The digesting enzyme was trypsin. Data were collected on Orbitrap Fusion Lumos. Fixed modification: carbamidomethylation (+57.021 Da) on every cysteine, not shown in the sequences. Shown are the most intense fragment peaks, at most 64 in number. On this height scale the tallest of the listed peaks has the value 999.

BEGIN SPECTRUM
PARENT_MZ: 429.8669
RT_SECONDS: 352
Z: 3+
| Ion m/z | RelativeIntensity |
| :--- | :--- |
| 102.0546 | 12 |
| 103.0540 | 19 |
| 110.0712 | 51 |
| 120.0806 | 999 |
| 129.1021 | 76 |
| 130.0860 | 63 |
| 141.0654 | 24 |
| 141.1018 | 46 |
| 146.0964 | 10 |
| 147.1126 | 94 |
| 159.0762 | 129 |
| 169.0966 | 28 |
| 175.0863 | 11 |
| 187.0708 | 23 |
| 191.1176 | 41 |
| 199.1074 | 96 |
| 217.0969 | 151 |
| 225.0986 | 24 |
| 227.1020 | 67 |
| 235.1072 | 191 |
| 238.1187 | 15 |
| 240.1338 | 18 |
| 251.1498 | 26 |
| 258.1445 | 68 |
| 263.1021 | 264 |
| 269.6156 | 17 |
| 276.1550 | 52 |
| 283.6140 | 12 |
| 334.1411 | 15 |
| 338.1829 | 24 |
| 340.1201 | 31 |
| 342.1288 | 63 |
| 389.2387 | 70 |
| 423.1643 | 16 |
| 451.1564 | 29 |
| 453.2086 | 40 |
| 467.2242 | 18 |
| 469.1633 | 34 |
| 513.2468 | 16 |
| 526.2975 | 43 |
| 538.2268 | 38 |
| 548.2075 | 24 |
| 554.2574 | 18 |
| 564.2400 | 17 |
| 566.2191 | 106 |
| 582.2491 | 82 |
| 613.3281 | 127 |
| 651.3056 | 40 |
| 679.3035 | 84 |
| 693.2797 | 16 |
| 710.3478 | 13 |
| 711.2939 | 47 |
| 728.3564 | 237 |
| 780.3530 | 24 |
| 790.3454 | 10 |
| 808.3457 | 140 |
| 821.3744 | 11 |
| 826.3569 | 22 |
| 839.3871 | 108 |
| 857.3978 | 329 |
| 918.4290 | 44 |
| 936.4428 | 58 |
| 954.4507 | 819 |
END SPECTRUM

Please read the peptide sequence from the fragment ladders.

The uncharged mass of the precursor at m/z 429.8669 (3+) is 1286.579 Da.

y series, reading in from the C-terminus, initial value water plus a proton (19.018):
y1 147.1126: +128.0948 = K
y2 276.1550: +129.0424 = E
y3 389.2387: +113.0837 = L/I
y4 526.2975: +137.0588 = H
y5 613.3281: +87.0306 = S
y6 728.3564: +115.0283 = D
y7 857.3978: +129.0414 = E
y8 954.4507: +97.0529 = P
Between the last y ion and the whole peptide (MH+): 333.14 = perhaps F + W (order unknown)

Reading from the N-terminal end, the b series starts at a proton (1.007):
b2 263.1021: +262.0948 = perhaps D + F, or M + M (order unknown)
b3 334.1411: +71.0390 = A

Sequence with mass gaps: [262.0948]APEDSHLEK. Mass does not tell L from I, so L stands for either.

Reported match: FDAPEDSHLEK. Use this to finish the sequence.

The gap of 262.0948 is FD, calculated 262.095.
Its calculated mass is 1286.578 Da, and the precursor gives 1286.579.

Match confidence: high
Explained peaks:
120.0806,imm(F)
954.4507,y8
857.3978,y7
263.1021,b2
728.3564,y6
235.1072,a2
159.0762,internal-DA-CO
613.3281,y5
839.3871,y7-H2O
566.2191,internal-PEDSH
199.1074,internal-PE-CO
147.1126,y1
679.3035,internal-PEDSHL
129.1021,y1-H2O
389.2387,y3
258.1445,y2-H2O
227.1020,internal-PE
342.1288,internal-PED
130.0860,y1-NH3
936.4428,y8-H2O
276.1550,y2
110.0712,imm(H)
141.1018,internal-AP-CO
526.2975,y4
453.2086,internal-DSHL
469.1633,internal-EDSH
169.0966,internal-AP
251.1498,internal-HL
338.1829,internal-SHL
225.0986,internal-SH
187.0708,internal-DA
467.2242,internal-SHLE
513.2468,y9++
334.1411,b3
710.3478,y6-H2O
102.0546,imm(E)